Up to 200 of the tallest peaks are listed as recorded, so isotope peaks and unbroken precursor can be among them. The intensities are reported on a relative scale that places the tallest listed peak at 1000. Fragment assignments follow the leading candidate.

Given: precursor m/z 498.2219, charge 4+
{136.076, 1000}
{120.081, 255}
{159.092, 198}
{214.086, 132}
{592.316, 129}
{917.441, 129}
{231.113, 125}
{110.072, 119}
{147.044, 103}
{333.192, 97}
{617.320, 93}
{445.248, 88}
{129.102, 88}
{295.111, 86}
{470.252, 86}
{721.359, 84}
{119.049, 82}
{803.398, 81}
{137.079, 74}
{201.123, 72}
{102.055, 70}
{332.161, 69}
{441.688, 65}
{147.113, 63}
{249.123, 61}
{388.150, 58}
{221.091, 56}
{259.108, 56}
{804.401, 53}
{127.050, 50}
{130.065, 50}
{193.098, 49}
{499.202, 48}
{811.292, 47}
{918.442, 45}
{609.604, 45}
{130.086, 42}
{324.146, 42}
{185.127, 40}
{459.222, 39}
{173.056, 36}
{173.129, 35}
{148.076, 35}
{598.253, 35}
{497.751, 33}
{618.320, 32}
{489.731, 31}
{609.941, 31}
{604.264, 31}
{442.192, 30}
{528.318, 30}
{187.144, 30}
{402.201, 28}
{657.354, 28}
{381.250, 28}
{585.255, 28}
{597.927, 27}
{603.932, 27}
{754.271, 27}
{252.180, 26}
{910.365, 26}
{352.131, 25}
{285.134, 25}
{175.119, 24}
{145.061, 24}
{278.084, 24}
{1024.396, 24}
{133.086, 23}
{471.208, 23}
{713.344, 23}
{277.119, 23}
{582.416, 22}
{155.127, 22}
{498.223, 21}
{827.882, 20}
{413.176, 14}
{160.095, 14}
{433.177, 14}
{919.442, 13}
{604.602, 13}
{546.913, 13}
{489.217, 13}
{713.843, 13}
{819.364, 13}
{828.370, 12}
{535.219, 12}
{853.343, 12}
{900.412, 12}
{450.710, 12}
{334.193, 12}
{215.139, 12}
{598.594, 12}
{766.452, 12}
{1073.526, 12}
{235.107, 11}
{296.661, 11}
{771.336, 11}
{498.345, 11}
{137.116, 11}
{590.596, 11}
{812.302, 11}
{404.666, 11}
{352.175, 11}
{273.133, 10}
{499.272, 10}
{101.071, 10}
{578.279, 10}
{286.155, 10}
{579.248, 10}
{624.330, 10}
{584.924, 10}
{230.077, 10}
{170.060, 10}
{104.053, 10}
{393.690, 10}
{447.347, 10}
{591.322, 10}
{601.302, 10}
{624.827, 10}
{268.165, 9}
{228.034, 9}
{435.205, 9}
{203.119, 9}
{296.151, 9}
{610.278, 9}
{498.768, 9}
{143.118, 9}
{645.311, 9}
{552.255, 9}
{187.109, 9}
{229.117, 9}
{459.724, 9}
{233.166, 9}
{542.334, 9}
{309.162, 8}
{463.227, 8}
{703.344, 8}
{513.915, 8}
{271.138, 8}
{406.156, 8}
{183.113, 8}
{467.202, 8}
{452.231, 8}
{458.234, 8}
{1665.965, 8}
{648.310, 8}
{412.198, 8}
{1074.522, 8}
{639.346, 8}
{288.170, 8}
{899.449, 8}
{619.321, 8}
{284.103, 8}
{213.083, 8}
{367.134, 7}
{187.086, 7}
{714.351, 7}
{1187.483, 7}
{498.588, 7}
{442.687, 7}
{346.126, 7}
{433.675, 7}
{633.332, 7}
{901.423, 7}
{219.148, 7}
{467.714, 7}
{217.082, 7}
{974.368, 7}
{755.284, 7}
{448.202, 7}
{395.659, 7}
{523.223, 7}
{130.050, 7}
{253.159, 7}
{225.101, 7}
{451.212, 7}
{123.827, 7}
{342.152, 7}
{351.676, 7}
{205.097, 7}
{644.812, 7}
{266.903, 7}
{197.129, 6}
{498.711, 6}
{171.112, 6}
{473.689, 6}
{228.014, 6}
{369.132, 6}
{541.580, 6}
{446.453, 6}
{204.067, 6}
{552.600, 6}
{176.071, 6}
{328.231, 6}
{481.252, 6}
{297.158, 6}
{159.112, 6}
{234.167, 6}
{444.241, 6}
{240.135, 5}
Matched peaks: 147.113 [y1 +K], 333.192 [y2 +W], 470.252 [y3 +H], 617.320 [y4 +F], 309.162 [y4(2+)], 803.398 [y5 +W], 402.201 [y5(2+)], 917.441 [y6 +N], 459.222 [y6(2+)], 1073.526 [y8 +GV], 601.302 [y9(2+) +Q], 644.812 [y10(2+) +S], 713.344 [y11(2+) +H], 513.915 [y12(3+) +N], 827.882 [y13(2+) +N(deam)], 552.255 [y13(3+)], 590.596 [y14(3+) +D], 609.604 [y15(3+) +G], 221.091 [b2 +YG], 974.368 [b9], 1187.483 [b11 +VN], 129.102 [y1-18], 130.086 [y1-17], 393.690 [y5-17(2+)], 900.412 [y6-17], 450.710 [y6-17(2+)], 819.364 [y13-17(2+)], 193.098 [a2], 498.223 [prec(4+)], 145.061 [internal-GD-28], 173.056 [internal-GD], 230.077 [internal-N(deam)N], 271.138 [internal-GVN], 285.134 [internal-FH], 296.151 [internal-HW-28], 324.146 [internal-HW], 367.134 [internal-N(deam)NH], 467.202 [internal-NHSQ], 585.255 [internal-NWFH], 101.071 [immonium Q], 110.072 [immonium H], 120.081 [immonium F], 136.076 [immonium Y], 159.092 [immonium W], 137.079 [immonium Y M+1], 160.095 [immonium W M+1], 334.193 [y2 M+1], 451.212 [y6-17(2+) M+1], 459.724 [y6(2+) M+1], 609.941 [y15(3+) M+1], 610.278 [y15(3+) M+2], 618.320 [y4 M+1], 619.321 [y4 M+2], 645.311 [y10(2+) M+1], 713.843 [y11(2+) M+1], 714.351 [y11(2+) M+2], 804.401 [y5 M+1], 901.423 [y6-17 M+1], 918.442 [y6 M+1], 919.442 [y6 M+2], 1074.522 [y8 M+1]
Ranked matches:
1. YGDN(deam)NHSQGVNWFHWK, 45%
2. YGDNN(deam)HSQGVNWFHWK, 45%
The site of the modification is ambiguous.
From protein: Tenascin (TNC, P24821)
Protein's organism: Homo sapiens
Precursor neutral mass: 1988.858 Da

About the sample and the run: Organism: Homo sapiens. Protein digestion was performed with trypsin. Fragmentation | HCD.